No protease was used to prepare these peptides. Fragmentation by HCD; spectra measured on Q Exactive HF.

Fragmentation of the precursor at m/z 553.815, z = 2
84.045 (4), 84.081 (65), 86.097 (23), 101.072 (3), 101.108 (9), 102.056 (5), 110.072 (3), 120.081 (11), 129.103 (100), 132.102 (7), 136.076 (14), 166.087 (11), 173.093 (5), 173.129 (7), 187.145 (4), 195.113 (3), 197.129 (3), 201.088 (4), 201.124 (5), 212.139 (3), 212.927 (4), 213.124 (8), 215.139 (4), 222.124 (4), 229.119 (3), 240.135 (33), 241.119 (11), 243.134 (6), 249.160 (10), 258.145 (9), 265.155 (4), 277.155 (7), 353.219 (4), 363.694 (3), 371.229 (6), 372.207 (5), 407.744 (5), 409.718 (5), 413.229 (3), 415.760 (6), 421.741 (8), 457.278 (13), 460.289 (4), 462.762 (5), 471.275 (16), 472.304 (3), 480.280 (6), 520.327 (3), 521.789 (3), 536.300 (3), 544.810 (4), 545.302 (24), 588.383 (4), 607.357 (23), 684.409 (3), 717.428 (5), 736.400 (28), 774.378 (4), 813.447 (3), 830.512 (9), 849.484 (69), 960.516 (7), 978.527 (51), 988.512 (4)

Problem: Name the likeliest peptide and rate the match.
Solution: KEIESRVVF (prob. 0.99)

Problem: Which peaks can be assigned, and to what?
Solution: 84.05 = imm. E-H2O, 84.08 = imm. K-NH3, 86.10 = imm. L/I, 101.11 = a1, 102.06 = imm. E, 120.08 = imm. F, 166.09 = y1, 215.14 = internal EI-CO, 240.14 = b2-H2O, 241.12 = b2-NH3, 243.13 = internal EI, 258.15 = b2, 265.16 = y2, 353.22 = b3-H2O, 363.69 = b6-NH3++, 371.23 = b3, 372.21 = b6++, 413.23 = b7-NH3++, 421.74 = b7++, 462.76 = b8-NH3++, 471.28 = b8++, 520.33 = y4, 544.81 = p-H2O++, 545.30 = p-NH3++, 607.36 = y5, 736.40 = y6, 849.48 = y7, 960.52 = y8-H2O, 978.53 = y8